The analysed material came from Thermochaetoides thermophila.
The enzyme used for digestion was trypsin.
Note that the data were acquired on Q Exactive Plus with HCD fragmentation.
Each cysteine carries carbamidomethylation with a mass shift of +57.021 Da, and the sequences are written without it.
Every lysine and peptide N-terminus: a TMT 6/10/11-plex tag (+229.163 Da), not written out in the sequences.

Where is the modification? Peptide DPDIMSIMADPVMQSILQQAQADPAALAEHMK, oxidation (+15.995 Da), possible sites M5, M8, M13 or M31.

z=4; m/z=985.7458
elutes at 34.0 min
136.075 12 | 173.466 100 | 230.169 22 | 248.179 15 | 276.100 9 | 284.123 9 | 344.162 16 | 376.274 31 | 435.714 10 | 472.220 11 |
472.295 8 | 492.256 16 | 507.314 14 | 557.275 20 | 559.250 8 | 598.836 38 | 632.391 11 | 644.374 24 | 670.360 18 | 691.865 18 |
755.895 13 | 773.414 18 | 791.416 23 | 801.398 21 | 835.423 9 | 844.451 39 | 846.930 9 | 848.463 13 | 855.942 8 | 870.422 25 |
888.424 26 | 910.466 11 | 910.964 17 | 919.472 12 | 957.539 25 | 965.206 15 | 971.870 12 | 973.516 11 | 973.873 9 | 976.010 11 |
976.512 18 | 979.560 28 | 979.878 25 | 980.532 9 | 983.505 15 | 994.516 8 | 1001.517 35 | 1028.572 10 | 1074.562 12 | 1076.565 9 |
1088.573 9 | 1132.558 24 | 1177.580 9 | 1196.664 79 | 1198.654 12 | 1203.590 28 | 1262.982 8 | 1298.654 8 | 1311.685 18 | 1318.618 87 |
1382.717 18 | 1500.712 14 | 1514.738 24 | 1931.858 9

The modified residue is M13: DPDIMSIMADPVM(ox)QSILQQAQADPAALAEHMK. There is a fit between b9+ at 1203.590, b10+ at 1318.618 and b12+ at 1514.738 and M13, and none between b9+ at 1203.590, b10+ at 1318.618 and b12+ at 1514.738 and M8. The observation of b7+ at 1001.517, b9+ at 1203.590 and b10+ at 1318.618 is consistent with M13 and inconsistent with M5. On the basis of y9++ at 598.836, y5+ at 844.451 and y9+ at 1196.664, the site that fits is M13, not M31.

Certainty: near certain, 99%
Labelled peaks: 230.17: whole tag | 276.10: internal-M(ox)Q | 284.12: internal-ADP | 344.16: internal-PVM(ox) | 376.27: y1+ | 472.22: internal-PVM(ox)Q | 507.31: y2+ | 557.28: b3+ | 559.25: internal-PVM(ox)QS | 598.84: y9++ | 644.37: y3+ | 670.36: b4+ | 691.87: y11++ | 755.90: y12++ | 773.41: y4+ | 791.42: y13++ | 801.40: b5+ | 844.45: y5+ | 846.93: y14-NH3++ | 870.42: b6-H2O+ | 888.42: b6+ | 910.47: y15-H2O++ | 910.96: y15-NH3++ | 919.47: y15++ | 957.54: y6+ | 973.52: a7+ | 976.01: y16++ | 976.51: y16++ isotope | 983.51: b7-H2O+ | 1001.52: b7+ | 1028.57: y7+ | 1132.56: b8+ | 1196.66: y9+ | 1203.59: b9+ | 1311.69: y10+ | 1318.62: b10+ | 1382.72: y11+ | 1514.74: b12+